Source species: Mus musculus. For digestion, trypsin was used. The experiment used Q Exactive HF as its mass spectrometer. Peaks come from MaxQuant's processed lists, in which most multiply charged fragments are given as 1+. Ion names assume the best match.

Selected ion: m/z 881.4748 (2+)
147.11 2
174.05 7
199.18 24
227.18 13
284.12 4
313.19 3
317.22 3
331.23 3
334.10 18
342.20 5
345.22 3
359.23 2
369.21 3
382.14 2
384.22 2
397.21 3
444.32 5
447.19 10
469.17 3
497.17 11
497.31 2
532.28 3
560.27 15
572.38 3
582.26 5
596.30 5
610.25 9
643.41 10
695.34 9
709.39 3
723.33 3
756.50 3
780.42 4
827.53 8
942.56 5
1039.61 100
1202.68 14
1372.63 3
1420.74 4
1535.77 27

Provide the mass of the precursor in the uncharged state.
By the relation M = (m/z − 1.00728) × 2, M is 1760.935 Da.

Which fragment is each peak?
y10 (1039.61); y13 (1535.77); a2 (199.18); internal-DW(+31.99) (334.10); b4 (560.27); y11 (1202.68); b2 (227.18); internal-DW(+31.99)Y (497.17); y6 (643.41); internal-IDW(+31.99) (447.19); a5 (695.34); internal-IDW(+31.99)Y (610.25); y8 (827.53); b3 (342.20); y9 (942.56); y4 (444.32); internal-PDAIAQ (596.30); internal-PDA (284.12); y12 (1420.74); y7 (756.50); y5 (572.38); b5 (723.33); y3 (331.23); internal-PDAI (397.21); internal-IAQ (313.19); a4 (532.28); y1 (147.11); internal-AIAQ (384.22); internal-W(+31.99)Y (382.14)

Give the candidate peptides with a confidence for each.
{"IIDW(+31.99)YPDAIAQLALK": "probable, 90%"}

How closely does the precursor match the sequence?
The error is +0.1 ppm, given a calculated m/z of 881.4747.